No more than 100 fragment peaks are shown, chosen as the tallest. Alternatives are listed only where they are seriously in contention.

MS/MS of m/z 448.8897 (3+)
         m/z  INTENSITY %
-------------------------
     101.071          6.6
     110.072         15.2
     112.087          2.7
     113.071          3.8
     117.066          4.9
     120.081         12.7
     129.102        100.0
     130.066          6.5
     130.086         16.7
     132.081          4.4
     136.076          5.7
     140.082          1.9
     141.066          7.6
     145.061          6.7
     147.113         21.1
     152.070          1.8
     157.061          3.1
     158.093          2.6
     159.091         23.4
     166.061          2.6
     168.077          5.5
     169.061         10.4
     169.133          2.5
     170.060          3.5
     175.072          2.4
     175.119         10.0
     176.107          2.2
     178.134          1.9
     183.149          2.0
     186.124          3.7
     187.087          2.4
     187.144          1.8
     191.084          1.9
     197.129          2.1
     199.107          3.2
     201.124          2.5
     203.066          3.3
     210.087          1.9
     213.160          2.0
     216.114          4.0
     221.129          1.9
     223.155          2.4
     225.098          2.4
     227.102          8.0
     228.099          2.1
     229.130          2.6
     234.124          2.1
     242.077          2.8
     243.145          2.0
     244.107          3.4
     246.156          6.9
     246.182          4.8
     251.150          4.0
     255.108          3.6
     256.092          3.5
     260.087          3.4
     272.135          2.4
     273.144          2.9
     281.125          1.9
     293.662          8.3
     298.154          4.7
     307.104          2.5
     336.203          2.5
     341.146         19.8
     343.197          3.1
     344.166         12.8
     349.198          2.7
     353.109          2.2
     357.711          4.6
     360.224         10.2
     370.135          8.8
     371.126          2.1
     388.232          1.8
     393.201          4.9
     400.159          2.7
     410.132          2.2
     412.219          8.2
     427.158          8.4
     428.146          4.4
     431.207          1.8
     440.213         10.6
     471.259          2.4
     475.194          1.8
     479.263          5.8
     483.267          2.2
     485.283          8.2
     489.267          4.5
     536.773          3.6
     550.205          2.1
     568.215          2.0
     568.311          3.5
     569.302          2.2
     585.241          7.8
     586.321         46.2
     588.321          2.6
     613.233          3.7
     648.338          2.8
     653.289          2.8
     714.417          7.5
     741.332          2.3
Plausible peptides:
1. QGSDGWKPENVK [very high, 99%]
Modifications: none
Molecular formula: C58H89N17O20
Matched intensity: 58%
Bond coverage: 8 of 11
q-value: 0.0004
Stretches of unproven order: Q1-S3, G5-W6
Assignments: y1 = 147.113; y2 = 246.182; y3 = 360.224; y4 = 489.267; y5 = 586.321; y5++ = 293.662; y6 = 714.417; y6++ = 357.711; y8++ = 479.263; y9++ = 536.773; y1-H2O = 129.102; y1-NH3 = 130.086; y3-NH3 = 343.197; y4-H2O = 471.259; y5-H2O = 568.311; y6-NH3++ = 349.198; b2-H2O = 168.077; b2-NH3 = 169.061; b3-H2O = 255.108; b3-NH3 = 256.092; b4-H2O = 370.135; b5-H2O = 427.158; b5-NH3 = 428.146; b6-H2O = 613.233; b7-H2O = 741.332; a1 = 101.071; a2 = 158.093; int GSD-H2O = 242.077; int GSD = 260.087; int PEN = 341.146; int PENV = 440.213; imm W = 159.091

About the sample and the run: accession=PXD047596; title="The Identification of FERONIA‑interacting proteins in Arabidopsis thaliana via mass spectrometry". Origin (species): Arabidopsis thaliana. Enzymatic digestion was performed using trypsin. Fragmentation by HCD; spectra measured on Q Exactive HF-X.